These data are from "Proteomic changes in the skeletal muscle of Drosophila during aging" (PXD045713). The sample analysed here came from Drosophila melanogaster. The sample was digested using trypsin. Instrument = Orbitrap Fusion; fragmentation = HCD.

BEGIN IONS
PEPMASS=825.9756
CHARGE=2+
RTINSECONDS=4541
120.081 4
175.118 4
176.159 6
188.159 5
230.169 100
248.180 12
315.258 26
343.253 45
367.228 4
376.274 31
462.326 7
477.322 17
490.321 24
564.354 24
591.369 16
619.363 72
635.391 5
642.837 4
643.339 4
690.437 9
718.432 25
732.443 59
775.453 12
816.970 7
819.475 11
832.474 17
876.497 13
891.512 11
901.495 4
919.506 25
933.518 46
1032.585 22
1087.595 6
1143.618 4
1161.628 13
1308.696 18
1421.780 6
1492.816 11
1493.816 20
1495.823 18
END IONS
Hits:
  (tmt)-LFEVGGSPASTK(tmt) (0.99)
Backbone bonds with an ion: 11 of 11; Protein: Serine/threonine-protein phosphatase 2B catalytic subunit 2 (Pp2B-14D, Q27889); Location: 167-178; Organism: Drosophila melanogaster; Precursor neutral mass: 1649.937 Da; Order not fixed by the main ion series: none
Ion assignments: {"F immonium": 120.081, "whole tag": 230.169, "a1": 315.258, "b1": 343.253, "y1": 376.274, "a2": 462.326, "y2": 477.322, "b2": 490.321, "y3": 564.354, "a3": 591.369, "b3": 619.363, "y4": 635.391, "a4": 690.437, "b4": 718.432, "y5": 732.443, "b5": 775.453, "prec-H2O 2+": 816.970, "y6": 819.475, "b6": 832.474, "y7": 876.497, "a7": 891.512, "b7-H2O": 901.495, "b7": 919.506, "y8": 933.518, "y9": 1032.585, "b9": 1087.595, "y10-H2O": 1143.618, "y10": 1161.628, "y11": 1308.696}